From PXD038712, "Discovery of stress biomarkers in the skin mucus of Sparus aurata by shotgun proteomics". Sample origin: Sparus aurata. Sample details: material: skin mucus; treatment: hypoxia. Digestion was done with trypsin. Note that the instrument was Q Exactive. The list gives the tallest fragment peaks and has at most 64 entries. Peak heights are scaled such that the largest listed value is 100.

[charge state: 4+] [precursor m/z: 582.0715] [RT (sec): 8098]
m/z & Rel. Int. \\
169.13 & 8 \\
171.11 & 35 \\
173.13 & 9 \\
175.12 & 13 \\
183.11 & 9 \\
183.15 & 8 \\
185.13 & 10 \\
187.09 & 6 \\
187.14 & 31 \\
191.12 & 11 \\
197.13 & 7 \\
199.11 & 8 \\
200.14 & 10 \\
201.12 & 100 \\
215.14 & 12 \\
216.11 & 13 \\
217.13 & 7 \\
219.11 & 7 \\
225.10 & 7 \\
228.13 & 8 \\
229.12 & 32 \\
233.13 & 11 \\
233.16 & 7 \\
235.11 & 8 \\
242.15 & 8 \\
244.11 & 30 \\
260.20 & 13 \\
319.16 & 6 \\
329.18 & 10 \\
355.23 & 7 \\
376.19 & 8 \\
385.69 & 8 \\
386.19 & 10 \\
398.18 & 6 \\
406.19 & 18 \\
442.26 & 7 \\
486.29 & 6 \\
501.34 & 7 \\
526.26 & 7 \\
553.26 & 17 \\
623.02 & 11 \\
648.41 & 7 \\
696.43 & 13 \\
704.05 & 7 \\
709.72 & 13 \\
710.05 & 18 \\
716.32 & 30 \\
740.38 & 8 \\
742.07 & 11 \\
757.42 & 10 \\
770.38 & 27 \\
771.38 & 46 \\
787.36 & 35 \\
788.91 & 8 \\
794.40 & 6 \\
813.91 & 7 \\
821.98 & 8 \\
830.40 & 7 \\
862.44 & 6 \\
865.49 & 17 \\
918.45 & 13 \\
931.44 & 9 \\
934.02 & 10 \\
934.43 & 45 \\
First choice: TPPYHSAEIERPVTVFLQLK (confidence 90%)
Molecular formula: C108H169N27O30
Monoisotopic mass: 2324.2529 Da
Mass error: +1.7 ppm
Intensity explained: 17%
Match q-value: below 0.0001
Source protein: Nuclear factor of kappa light polypeptide gene enhancer in B-cells 2 (p49/p100) (nfkb2, A0A671Y1G4)
Residues: 333-352
Protein's organism: Sparus aurata
Observed mass: 2324.257 Da
Order not shown by the fragments: P3-Y4, A7-V15, L17-Q18, L19-K20
Peaks accounted for: 171.11 = a(2) | 199.11 = b(2) | 260.20 = y(2) | 501.34 = y(4) | 623.02 = y(16)^3+ | 648.41 = y(5) | 709.72 = y(18)^3+ | 710.05 = y(18)^3+ iso1 | 742.07 = y(19)^3+ | 821.98 = y(14)^2+ | 865.49 = y(15)^2+ | 934.02 = y(16)^2+
Probable second peptide in the scan: DIFAYFSGDK (2+), giving 229.12 = b(2) | 319.16 = y(3) | 376.19 = b(3) | 406.19 = y(4) | 553.26 = y(5) | 716.32 = y(6) | 787.36 = y(7) | 934.43 = y(8)